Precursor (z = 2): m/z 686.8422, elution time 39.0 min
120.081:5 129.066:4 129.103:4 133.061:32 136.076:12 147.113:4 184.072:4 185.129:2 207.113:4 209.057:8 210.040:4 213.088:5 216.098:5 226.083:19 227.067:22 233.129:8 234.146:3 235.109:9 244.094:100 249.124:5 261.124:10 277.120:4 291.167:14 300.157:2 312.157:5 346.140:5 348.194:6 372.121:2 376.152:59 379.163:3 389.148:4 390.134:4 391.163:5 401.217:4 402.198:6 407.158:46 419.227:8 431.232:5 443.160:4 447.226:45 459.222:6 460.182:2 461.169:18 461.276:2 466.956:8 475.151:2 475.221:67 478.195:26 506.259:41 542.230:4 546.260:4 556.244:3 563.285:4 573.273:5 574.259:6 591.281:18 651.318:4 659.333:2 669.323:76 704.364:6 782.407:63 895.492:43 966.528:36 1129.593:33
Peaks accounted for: 147.113 = y1, 234.146 = y2, 291.167 = y3, 419.227 = y4, 506.259 = y5, 669.323 = y6, 782.407 = y7, 895.492 = y8, 966.528 = y9, 1129.593 = y10, 244.094 = b2, 407.158 = b3, 478.195 = b4, 591.281 = b5, 704.364 = b6, 129.103 = y1-H2O, 401.217 = y4-H2O, 402.198 = y4-NH3, 651.318 = y6-H2O, 226.083 = b2-H2O, 227.067 = b2-NH3, 389.148 = b3-H2O, 390.134 = b3-NH3, 460.182 = b4-H2O, 461.169 = b4-NH3, 573.273 = b5-H2O, 574.259 = b5-NH3, 216.098 = a2, 379.163 = a3, 563.285 = a5, 185.129 = internal AL, 207.113 = internal YA-CO, 235.109 = internal YA, 348.194 = internal YAL, 461.276 = internal YALL, 136.076 = Imm-Y
Sequence: DQYALLYSQGSK
Reliability: confident
Competing matches: -
Modifications: none
Molecular formula: C61H93N15O21
Monoisotopic mass: 1371.6670 Da
Error: +2.0 ppm
Share of listed intensity explained: 68%
Bond coverage: 10 of 11
Observed mass: 1371.670 Da

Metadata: Species sampled: Homo sapiens. Fragmentation technique: HCD.